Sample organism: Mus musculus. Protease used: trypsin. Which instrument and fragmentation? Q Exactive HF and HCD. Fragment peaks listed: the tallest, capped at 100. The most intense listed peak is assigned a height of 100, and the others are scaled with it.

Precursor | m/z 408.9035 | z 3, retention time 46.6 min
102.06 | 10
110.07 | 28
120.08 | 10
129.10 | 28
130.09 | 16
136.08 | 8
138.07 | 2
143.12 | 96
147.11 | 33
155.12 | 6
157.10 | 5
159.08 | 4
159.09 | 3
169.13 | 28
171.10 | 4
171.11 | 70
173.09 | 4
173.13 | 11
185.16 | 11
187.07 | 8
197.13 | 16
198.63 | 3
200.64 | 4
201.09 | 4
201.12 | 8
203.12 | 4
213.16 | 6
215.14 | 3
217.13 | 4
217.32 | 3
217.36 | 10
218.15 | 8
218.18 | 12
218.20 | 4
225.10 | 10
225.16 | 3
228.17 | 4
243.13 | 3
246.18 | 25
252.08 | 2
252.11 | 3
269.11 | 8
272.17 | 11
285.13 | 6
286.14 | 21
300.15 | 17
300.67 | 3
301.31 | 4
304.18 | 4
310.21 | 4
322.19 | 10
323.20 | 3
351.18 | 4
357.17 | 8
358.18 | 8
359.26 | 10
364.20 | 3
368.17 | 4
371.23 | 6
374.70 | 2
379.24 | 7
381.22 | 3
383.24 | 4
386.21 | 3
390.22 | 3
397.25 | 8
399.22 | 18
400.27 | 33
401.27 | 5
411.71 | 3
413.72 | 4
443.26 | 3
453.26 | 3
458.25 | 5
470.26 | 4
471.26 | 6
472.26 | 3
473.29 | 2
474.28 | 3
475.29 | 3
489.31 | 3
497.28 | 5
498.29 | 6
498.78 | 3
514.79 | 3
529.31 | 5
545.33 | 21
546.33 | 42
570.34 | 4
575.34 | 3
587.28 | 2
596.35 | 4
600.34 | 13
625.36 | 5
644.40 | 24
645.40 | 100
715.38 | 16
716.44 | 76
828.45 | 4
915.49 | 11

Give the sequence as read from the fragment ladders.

Taking the precursor at m/z 408.9035 with its charge of 3+, we get a neutral mass of 1223.689 Da.

The y ladder begins at 19.018 (water plus a proton) and is read from the C-terminus:
y1 147.11: +128.09 = K
y3 400.27: +253.16 = a gap (could be P + R, in either order)
y4 529.31: +129.04 = E
y5 600.34: +71.03 = A
y6 715.38: +115.04 = D
y7 828.45: +113.07 = L/I
y8 915.49: +87.04 = S
From the last y ion to the whole peptide (MH+): 309.21 = a gap, not read here

The b-ion series, read from the N-terminus, with a start of 1.007 (one proton):
b2 197.13: +196.12 = a gap (could be P + V, in either order)
b3 310.21: +113.08 = L/I
b4 397.25: +87.04 = S
b6 625.36: +228.11 = a gap (could be D + L/I, or E + V, or M + P, in either order)

What the steps support is (196.12 Da)LSLDAE(253.16 Da)K; they leave the rest open. Read L as L or I.

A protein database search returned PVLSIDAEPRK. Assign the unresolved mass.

Gap 196.12 -> PV (196.121)
Gap 253.16 -> PR (253.154)
Calculated mass 1223.687 Da; observed 1223.689 Da.

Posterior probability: 99%
Assigned peaks: imm. E at 102.06, y1-H2O+ at 129.10, y1-NH3+ at 130.09, y1+ at 147.11, a2+ at 169.13, b2+ at 197.13, y3++ at 200.64, y5++ at 300.67, b3+ at 310.21, y6++ at 358.18, b4-H2O+ at 379.24, y3-NH3+ at 383.24, b4+ at 397.25, y3+ at 400.27, y8++ at 458.25, y9++ at 514.79, y4+ at 529.31, y5+ at 600.34, b6+ at 625.36, y6+ at 715.38, y7+ at 828.45, y8+ at 915.49